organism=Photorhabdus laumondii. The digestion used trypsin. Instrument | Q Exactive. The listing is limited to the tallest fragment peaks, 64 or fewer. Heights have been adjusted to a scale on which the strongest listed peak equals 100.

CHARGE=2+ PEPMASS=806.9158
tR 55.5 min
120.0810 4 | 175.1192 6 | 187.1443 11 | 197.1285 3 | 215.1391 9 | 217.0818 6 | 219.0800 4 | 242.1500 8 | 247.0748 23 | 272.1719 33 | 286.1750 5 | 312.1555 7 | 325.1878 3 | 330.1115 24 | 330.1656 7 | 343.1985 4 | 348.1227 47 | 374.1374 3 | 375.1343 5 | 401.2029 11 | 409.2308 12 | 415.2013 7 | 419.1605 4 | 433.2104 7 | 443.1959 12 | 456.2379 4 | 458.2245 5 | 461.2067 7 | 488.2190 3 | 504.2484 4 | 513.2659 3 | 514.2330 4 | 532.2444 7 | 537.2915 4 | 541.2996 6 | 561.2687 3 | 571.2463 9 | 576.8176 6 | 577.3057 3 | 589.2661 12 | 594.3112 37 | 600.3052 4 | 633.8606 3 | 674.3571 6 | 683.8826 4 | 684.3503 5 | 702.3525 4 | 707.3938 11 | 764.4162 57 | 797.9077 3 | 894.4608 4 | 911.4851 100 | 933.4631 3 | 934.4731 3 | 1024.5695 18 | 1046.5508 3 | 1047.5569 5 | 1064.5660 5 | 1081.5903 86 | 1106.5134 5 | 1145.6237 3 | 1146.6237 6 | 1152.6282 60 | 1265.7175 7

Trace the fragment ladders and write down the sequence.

Neutral mass 1611.817 Da (precursor m/z 806.9158, 2+).

The y series goes from the C-terminus, and its starting value is water plus a proton (19.018):
y1 175.1192: +156.1014 = R
y2 272.1719: +97.0527 = P
y3 409.2308: +137.0589 = H
y4 537.2915: +128.0607 = Q
y5 594.3112: +57.0197 = G
y6 707.3938: +113.0826 = L/I
y7 764.4162: +57.0224 = G
y8 911.4851: +147.0689 = F
y9 1024.5695: +113.0844 = L/I
y10 1081.5903: +57.0208 = G
y11 1152.6282: +71.0379 = A
y12 1265.7175: +113.0893 = L/I
MH+ - last y ion: 347.11 = a stretch that the mass alone does not identify

Here is the b series, read from the N-terminus and starting from a proton (1.007):
b2 247.0748: +246.0675 = a gap consistent with D + M
b3 348.1227: +101.0479 = T
b4 461.2067: +113.0840 = L/I
b5 532.2444: +71.0377 = A
b6 589.2661: +57.0217 = G
b7 702.3525: +113.0864 = L/I

From these steps alone: <246.0675>TLAGLFGLGQHPR. Each L may be isoleucine.

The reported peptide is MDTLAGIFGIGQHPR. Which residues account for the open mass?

MD weighs 246.067, for the gap of 246.0675.
Total: 1611.819 Da calculated, 1611.817 Da from the precursor.

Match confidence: 0.99
Peaks accounted for: [(175.1192, "y1"), (272.1719, "y2"), (409.2308, "y3"), (537.2915, "y4"), (594.3112, "y5"), (707.3938, "y6"), (764.4162, "y7"), (911.4851, "y8"), (1024.5695, "y9"), (1081.5903, "y10"), (541.2996, "y10²⁺"), (1152.6282, "y11"), (576.8176, "y11²⁺"), (1265.7175, "y12"), (683.8826, "y13²⁺"), (247.0748, "b2"), (348.1227, "b3"), (461.2067, "b4"), (532.2444, "b5"), (589.2661, "b6"), (702.3525, "b7"), (894.4608, "y8-NH3"), (1064.5660, "y10-NH3"), (330.1115, "b3-H2O"), (443.1959, "b4-H2O"), (514.2330, "b5-H2O"), (219.0800, "a2"), (433.2104, "a4"), (504.2484, "a5"), (561.2687, "a6"), (674.3571, "a7"), (797.9077, "precursor-H2O²⁺"), (187.1443, "int. TL-CO"), (197.1285, "int. TL-H2O"), (215.1391, "int. TL"), (217.0818, "int. DT"), (242.1500, "int. LAG"), (286.1750, "int. TLA"), (312.1555, "int. DTL-H2O"), (330.1656, "int. DTL"), (343.1985, "int. TLAG"), (401.2029, "int. DTLA"), (120.0810, "immonium F")]